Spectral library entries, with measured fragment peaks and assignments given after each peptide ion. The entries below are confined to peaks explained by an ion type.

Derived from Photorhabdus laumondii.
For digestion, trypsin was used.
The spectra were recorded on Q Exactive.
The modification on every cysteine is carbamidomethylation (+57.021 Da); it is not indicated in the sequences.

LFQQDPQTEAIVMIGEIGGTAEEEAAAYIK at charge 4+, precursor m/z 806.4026
231.117 / 14 = int(VM)
233.165 / 22 = a2
245.132 / 17 = int(MI)
260.197 / 31 = y2
261.160 / 14 = b2
300.156 / 37 = int(IGE)
389.218 / 20 = b3
423.261 / 42 = y3
431.196 / 22 = int(MIGE)
494.297 / 41 = y4
517.281 / 14 = b4
527.248 / 16 = int(PQTEA)
565.335 / 47 = y5
632.303 / 56 = b5
636.372 / 32 = y6
640.332 / 15 = int(PQTEAI)
765.417 / 49 = y7
857.412 / 22 = b7
894.457 / 65 = y8
1023.500 / 72 = y9
1087.502 / 21 = b9
1094.538 / 50 = y10
1158.543 / 100 = b10
1195.576 / 16 = y11
1252.607 / 26 = y12
1271.629 / 51 = b11
1291.622 / 27 = y13-H2O
1309.630 / 83 = y13
1370.695 / 24 = b12
1422.716 / 20 = y14
1608.787 / 15 = y16
Probability: 99%

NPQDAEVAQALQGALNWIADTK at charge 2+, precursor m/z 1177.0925
226.119 / 19 = int(PQ)
248.161 / 57 = y2
340.160 / 27 = b3
341.145 / 31 = int(PQD)
363.188 / 32 = y3
412.184 / 30 = int(PQDA)
434.225 / 80 = y4
438.163 / 23 = b4-NH3
455.188 / 34 = b4
509.199 / 32 = b5-NH3
526.222 / 40 = b5
541.226 / 38 = int(PQDAE)
547.310 / 44 = y5
638.239 / 42 = b6-NH3
640.289 / 26 = int(PQDAEV)
655.268 / 89 = b6
733.389 / 48 = y6
737.311 / 25 = b7-NH3
754.334 / 74 = b7
825.375 / 45 = b8
847.433 / 55 = y7
953.429 / 20 = b9
960.517 / 38 = y8
1024.471 / 33 = b10
1088.575 / 100 = y10
1199.612 / 35 = y11-NH3
1216.634 / 51 = y11
1329.719 / 58 = y12
1400.759 / 64 = y13
1511.787 / 30 = y14-NH3
1528.812 / 48 = y14
1599.853 / 94 = y15
1698.924 / 37 = y16
Probability: 99%